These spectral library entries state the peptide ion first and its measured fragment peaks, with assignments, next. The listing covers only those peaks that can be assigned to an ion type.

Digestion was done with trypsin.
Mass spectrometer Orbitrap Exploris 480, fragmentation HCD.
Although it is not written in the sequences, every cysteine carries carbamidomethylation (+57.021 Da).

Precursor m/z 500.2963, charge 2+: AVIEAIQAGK
(101.07,14%) [imm. Q]
(102.05,23%) [imm. E]
(129.10,39%) [y1-H2O]
(143.12,100%) [a2]
(147.11,26%) [y1]
(171.11,62%) [b2]
(257.16,23%) [y3-H2O]
(275.17,15%) [y3]
(403.23,16%) [y4]
(415.24,12%) [y8++]
(516.31,20%) [y5]
(587.35,58%) [y6]
(716.39,78%) [y7]
(829.48,73%) [y8]
Certainty: 0.99